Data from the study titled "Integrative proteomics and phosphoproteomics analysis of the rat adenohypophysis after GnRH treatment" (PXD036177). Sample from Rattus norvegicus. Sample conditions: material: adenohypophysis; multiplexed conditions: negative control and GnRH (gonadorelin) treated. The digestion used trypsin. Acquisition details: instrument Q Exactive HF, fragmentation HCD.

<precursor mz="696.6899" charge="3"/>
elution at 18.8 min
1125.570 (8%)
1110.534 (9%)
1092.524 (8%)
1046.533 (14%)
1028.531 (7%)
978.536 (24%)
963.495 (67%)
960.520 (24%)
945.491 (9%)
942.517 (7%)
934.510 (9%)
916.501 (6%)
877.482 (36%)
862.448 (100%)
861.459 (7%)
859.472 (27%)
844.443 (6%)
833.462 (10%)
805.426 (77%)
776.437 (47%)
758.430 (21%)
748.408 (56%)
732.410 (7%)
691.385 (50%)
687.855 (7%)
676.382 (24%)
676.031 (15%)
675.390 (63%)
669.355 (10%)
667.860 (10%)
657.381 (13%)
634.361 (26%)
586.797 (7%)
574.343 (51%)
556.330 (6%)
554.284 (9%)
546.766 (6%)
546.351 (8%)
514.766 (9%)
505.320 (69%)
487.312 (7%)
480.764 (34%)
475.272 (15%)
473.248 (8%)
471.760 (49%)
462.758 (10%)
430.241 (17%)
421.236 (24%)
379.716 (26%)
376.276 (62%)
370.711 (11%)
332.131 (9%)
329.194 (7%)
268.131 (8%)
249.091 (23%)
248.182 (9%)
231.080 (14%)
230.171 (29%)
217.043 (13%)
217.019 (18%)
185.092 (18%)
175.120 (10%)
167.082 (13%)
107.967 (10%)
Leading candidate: [TMT6plex]-SASVTTTTM[Oxidation]TGGGGEEK[TMT6plex]
P(correct): 99%
Not ruled out: none
PTMs: a TMT 6/10/11-plex tag on the N-terminus, oxidation on M9 and a TMT 6/10/11-plex tag on K17
Formula: C79[13C]8H148N20[15N]2O34S
Monoisotopic mass: 2087.0458 Da
Error: +1.0 ppm
Share of listed intensity explained: 69%
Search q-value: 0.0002
Protein: Aminoacyl tRNA synthetase complex-interacting multifunctional protein 1 (Aimp1, Q4G079)
Position in protein: 114-130
Protein's organism: Rattus norvegicus
Neutral mass: 2087.048 Da
Peaks accounted for:
1125.570 (8%) [b9]
1110.534 (9%) [y9]
1092.524 (8%) [y9-H2O]
1046.533 (14%) [y9-CH4SO]
1028.531 (7%) [?]
978.536 (24%) [b8]
963.495 (67%) [y8]
960.520 (24%) [b8-H2O]
945.491 (9%) [y8-H2O]
942.517 (7%) [?]
934.510 (9%) [?]
916.501 (6%) [?]
877.482 (36%) [b7]
862.448 (100%) [y7]
861.459 (7%) [?]
859.472 (27%) [b7-H2O]
844.443 (6%) [y7-H2O]
833.462 (10%) [?]
805.426 (77%) [y6]
776.437 (47%) [b6]
758.430 (21%) [b6-H2O]
748.408 (56%) [y5]
732.410 (7%) [?]
691.385 (50%) [y4]
687.855 (7%) [?]
676.382 (24%) [?]
676.031 (15%) [?]
675.390 (63%) [b5]
669.355 (10%) [?]
667.860 (10%) [?]
657.381 (13%) [b5-H2O]
634.361 (26%) [y3]
586.797 (7%) [?]
574.343 (51%) [b4]
556.330 (6%) [b4-H2O]
554.284 (9%) [?]
546.766 (6%) [y9-H2O(2+)]
546.351 (8%) [?]
514.766 (9%) [?]
505.320 (69%) [y2]
487.312 (7%) [y2-H2O]
480.764 (34%) [?]
475.272 (15%) [b3]
473.248 (8%) [y8-H2O(2+)]
471.760 (49%) [?]
462.758 (10%) [?]
430.241 (17%) [?]
421.236 (24%) [?]
379.716 (26%) [?]
376.276 (62%) [y1]
370.711 (11%) [?]
332.131 (9%) [?]
329.194 (7%) [?]
268.131 (8%) [?]
249.091 (23%) [internal TM[Oxidation]]
248.182 (9%) [?]
231.080 (14%) [internal TM[Oxidation]-H2O]
230.171 (29%) [cleaved tag]
217.043 (13%) [?]
217.019 (18%) [?]
185.092 (18%) [?]
175.120 (10%) [?]
167.082 (13%) [?]
107.967 (10%) [?]